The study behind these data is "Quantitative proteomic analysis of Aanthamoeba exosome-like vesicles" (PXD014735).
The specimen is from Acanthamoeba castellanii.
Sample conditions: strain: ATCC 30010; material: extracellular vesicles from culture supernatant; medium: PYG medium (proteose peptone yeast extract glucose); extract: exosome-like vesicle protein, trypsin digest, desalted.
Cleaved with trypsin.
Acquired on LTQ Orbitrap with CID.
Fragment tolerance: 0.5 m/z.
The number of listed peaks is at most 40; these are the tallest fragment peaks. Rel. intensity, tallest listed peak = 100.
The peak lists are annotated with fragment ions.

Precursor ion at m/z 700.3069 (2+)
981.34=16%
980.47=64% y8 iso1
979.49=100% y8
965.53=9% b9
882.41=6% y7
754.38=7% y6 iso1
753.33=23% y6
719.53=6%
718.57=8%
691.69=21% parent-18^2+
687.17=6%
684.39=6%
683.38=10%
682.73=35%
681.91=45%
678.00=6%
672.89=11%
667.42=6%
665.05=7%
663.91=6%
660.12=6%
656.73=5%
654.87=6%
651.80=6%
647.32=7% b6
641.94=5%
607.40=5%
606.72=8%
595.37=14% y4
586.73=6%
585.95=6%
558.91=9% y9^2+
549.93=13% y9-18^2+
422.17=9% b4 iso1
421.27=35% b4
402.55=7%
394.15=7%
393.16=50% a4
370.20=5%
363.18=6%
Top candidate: (-17.03)-QTAHPESAC(+57.02)PYR
How sure: 0.99
Mods: cyclisation to pyroglutamate on the N-terminus and carbamidomethylation on C9
Error: +0.4 ppm
Backbone bonds with an ion: 6 of 11
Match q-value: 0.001
Species: Acanthamoeba castellanii
Residues whose order the peaks leave open: Q1-A3, S7-A8, P10-R12